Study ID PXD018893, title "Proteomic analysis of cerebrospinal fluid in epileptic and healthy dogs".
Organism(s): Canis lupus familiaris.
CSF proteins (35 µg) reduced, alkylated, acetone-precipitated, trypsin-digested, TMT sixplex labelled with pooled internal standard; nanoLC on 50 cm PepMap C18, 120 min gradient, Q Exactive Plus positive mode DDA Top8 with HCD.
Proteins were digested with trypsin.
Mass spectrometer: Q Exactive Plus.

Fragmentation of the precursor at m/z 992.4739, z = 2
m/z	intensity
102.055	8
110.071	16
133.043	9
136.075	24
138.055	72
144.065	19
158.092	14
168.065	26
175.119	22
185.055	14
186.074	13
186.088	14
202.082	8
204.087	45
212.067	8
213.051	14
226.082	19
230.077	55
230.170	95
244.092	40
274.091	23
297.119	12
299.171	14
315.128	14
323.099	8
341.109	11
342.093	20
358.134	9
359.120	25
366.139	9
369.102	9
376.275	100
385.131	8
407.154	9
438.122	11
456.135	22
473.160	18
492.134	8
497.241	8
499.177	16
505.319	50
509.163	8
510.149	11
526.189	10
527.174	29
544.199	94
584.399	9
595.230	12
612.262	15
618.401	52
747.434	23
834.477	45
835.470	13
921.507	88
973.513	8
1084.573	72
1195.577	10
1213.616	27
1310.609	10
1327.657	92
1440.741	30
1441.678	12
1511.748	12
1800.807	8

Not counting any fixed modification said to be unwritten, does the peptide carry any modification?
Yes - a TMT 6/10/11-plex tag on K15.

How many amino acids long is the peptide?
15 residues.

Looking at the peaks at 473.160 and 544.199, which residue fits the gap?
Here the gap is 71.039, a match for alanine (A) with its residue mass of 71.037.

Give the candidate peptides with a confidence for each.
DNENAINEYSSELEK(+229.16), probability 99%

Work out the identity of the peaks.
E immonium at 102.055; Y immonium at 136.075; internal-NA-CO at 158.092; internal-NA at 186.088; a2 at 202.082; b2-H2O at 212.067; b2-NH3 at 213.051; internal-NE-H2O at 226.082; b2 at 230.077; tag ion at 230.170; internal-NE at 244.092; internal-ENA-H2O at 297.119; internal-NAI at 299.171; internal-ENA at 315.128; b3-H2O at 341.109; b3-NH3 at 342.093; internal-NEN at 358.134; b3 at 359.120; y1 at 376.275; internal-NEY at 407.154; b4-NH3 at 456.135; b4 at 473.160; y2 at 505.319; b5-H2O at 526.189; b5-NH3 at 527.174; b5 at 544.199; y3 at 618.401; y5 at 834.477; y6 at 921.507; y7 at 1084.573; y8 at 1213.616; y9 at 1327.657; y10 at 1440.741

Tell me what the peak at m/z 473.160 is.
The peak at m/z 473.160 is assigned to b4, which represents the first 4 residues (DNEN), charge 1+.